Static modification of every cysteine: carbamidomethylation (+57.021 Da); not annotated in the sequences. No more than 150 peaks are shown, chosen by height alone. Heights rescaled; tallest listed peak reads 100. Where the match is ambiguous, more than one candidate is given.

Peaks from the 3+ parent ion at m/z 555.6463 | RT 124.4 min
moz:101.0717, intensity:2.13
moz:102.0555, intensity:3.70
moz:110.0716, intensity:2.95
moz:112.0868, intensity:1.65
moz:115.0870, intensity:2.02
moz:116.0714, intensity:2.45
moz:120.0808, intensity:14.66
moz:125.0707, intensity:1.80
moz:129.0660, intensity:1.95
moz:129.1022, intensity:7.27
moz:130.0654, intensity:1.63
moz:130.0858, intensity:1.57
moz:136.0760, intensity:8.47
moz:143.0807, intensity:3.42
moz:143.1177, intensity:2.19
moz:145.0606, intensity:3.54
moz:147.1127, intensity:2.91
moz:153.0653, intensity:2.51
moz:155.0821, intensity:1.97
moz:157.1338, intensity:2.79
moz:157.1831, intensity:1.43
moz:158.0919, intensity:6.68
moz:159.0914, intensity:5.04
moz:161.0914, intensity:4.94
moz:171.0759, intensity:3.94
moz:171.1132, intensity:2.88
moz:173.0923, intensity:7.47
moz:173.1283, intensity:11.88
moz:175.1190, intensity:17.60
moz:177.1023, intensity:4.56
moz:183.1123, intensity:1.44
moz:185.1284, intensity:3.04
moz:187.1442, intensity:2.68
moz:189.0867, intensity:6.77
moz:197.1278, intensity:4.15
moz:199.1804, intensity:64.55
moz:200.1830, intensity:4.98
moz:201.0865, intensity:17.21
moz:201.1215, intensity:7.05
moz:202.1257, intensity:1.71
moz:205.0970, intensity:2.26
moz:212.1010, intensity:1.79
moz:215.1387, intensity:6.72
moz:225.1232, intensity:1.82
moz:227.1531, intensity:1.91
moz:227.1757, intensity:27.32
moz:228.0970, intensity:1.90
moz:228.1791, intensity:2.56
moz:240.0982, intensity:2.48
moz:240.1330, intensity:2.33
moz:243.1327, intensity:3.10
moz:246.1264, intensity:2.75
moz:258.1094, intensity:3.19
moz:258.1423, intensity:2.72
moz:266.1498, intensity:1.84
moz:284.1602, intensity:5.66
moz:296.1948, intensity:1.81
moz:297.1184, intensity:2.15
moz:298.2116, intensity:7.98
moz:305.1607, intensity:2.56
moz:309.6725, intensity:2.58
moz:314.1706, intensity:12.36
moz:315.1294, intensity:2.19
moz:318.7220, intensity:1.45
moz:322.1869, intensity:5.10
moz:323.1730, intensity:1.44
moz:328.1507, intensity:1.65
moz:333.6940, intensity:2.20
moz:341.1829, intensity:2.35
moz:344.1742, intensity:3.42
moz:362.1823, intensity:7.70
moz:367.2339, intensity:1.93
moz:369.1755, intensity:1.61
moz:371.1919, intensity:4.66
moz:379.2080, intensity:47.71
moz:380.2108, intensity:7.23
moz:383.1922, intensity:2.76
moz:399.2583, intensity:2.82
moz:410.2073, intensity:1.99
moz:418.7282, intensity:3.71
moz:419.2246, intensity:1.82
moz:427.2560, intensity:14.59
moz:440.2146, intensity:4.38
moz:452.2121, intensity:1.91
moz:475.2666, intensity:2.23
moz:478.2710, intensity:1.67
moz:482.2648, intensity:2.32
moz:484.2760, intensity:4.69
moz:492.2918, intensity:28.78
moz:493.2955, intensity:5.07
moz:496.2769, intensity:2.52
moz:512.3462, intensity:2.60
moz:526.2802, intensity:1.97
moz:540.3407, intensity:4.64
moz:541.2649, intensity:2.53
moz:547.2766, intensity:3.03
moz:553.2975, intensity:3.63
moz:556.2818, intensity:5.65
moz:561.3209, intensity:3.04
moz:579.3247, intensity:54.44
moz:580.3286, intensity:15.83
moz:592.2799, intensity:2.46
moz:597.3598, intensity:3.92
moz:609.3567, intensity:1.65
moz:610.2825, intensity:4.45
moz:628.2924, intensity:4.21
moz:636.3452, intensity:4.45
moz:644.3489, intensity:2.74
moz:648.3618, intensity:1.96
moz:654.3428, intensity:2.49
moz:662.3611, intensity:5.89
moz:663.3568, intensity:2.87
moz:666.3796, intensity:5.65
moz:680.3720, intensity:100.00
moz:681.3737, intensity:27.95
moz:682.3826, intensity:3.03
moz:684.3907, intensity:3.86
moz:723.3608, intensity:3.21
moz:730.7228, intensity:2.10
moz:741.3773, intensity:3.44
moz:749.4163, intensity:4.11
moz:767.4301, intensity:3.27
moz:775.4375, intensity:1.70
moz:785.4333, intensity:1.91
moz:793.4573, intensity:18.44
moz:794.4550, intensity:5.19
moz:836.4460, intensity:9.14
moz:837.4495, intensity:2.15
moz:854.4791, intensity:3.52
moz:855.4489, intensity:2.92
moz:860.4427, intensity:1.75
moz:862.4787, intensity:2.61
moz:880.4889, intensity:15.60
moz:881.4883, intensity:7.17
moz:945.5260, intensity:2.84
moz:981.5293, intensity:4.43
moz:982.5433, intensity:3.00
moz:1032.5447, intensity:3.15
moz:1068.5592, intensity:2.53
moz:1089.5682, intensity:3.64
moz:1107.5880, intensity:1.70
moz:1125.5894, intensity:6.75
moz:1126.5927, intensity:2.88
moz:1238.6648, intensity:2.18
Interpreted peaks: 175.1190 (y1); 322.1869 (y2); 379.2080 (y3); 492.2918 (y4); 579.3247 (y5); 680.3720 (y6); 793.4573 (y7); 880.4889 (y8); 981.5293 (y9); 1068.5592 (y10); 1125.5894 (y11); 1238.6648 (y12); 227.1757 (b2); 298.2116 (b3); 427.2560 (b4); 540.3407 (b5); 597.3598 (b6); 684.3907 (b7); 785.4333 (b8); 158.0919 (y1-NH3); 305.1607 (y2-NH3); 362.1823 (y3-NH3); 475.2666 (y4-NH3); 662.3611 (y6-H2O); 775.4375 (y7-H2O); 862.4787 (y8-H2O); 482.2648 (y9-H2O 2+); 526.2802 (y10-NH3 2+); 1107.5880 (y11-H2O); 666.3796 (b7-H2O); 767.4301 (b8-H2O); 199.1804 (a2); 399.2583 (a4); 512.3462 (a5); 143.1177 (internal-LG-CO); 145.0606 (internal-GS); 157.1338 (internal-IA-CO); 161.0914 (internal-ST-CO); 171.0759 (internal-ST-H2O); 171.1132 (internal-LG); 173.0923 (internal-AE-CO); 173.1283 (internal-SI-CO); 177.1023 (internal-GF-CO); 183.1123 (internal-SI-H2O); 185.1284 (internal-IA); 187.1442 (internal-IT-CO); 189.0867 (internal-ST); 197.1278 (internal-IT-H2O); 201.0865 (internal-AE); 201.1215 (internal-SI); 205.0970 (internal-GF); 215.1387 (internal-IT); 225.1232 (internal-EL-H2O); 240.1330 (internal-LGS-H2O); 243.1327 (internal-EL); 258.1423 (internal-LGS); 314.1706 (internal-IAE); 371.1919 (internal-AELG); 102.0555 (immonium E); 112.0868 (immonium R-NH3); 120.0808 (immonium F); 200.1830 (a2 isotope); 202.1257 (internal-SI isotope); 228.1791 (b2 isotope); 380.2108 (y3 isotope); 493.2955 (y4 isotope); 580.3286 (y5 isotope); 681.3737 (y6 isotope); 682.3826 (y6 2nd isotope); 794.4550 (y7 isotope); 881.4883 (y8 isotope); 1126.5927 (y11 isotope)
Rank 1: LIAELGSTSITSLGFR
Estimated probability: 0.99
Monoisotopic mass: 1663.9145 Da
Explained intensity: 77%
Cleavages seen: 14 of 15
Protein: Protein FAM3C (Fam3c, Q91VU0)
Residues: 164-179
Measured neutral mass: 1663.917 Da

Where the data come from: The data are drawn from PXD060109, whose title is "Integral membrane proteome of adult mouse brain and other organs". Sample source (organism): Mus musculus. Experimental condition: genotype: wild type; material: intestine; extract: integral membrane fraction (carbonate-extracted); time: adult. The proteins had been digested by trypsin.